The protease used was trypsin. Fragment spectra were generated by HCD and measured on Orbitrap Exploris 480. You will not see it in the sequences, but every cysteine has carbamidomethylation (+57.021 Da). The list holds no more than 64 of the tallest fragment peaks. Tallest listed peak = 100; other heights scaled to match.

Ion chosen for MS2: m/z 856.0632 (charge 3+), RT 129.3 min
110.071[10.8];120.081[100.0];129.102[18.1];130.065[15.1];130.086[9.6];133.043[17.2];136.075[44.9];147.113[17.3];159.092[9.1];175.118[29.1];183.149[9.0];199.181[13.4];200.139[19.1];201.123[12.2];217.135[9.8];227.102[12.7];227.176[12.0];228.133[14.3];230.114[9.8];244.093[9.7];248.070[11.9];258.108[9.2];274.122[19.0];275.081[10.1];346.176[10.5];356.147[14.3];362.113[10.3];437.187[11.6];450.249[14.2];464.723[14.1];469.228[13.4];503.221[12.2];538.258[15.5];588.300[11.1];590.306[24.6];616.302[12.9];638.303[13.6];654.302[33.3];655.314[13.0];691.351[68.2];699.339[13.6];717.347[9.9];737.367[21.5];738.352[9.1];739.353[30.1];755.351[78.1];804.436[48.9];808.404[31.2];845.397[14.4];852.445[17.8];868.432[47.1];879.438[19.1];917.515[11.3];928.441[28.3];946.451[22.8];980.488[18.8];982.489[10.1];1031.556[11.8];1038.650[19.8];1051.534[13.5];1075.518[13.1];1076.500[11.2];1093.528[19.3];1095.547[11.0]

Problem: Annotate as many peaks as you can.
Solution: 120.081 imm(F) | 755.351 y6 | 691.351 y6-64 | 804.436 y7-64 | 868.432 y7 | 654.302 y5 | 175.118 y1 | 928.441 b8-18 | 590.306 y5-64 | 946.451 b8 | 1093.528 b9 | 133.043 imm(C(cam)) | 845.397 b7 | 356.147 PEE internal | 450.249 y3 | 699.339 b6-18 | 469.228 PEEL internal | 1075.518 b9-18 | 616.302 b5 | 503.221 b4 | 917.515 y8-64 | 1076.500 b9-17 | 588.300 a5 | 1095.547 y9 | 346.176 a3 | 362.113 SCN internal | 717.347 b6 | 217.135 a2

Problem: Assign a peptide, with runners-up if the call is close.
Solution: FPEELTQTFMSCNLITGM[+15.9949]FQR
Confidence: 0.99

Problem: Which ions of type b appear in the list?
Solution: b4, b5, b6, b7, b8 and b9.

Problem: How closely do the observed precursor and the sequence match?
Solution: The m/z calculates to 856.0640, so the error is -0.9 ppm.

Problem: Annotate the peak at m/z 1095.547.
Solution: Identity of m/z 1095.547: y9 - the last 9 residues (NLITGMFQR), charge 1+.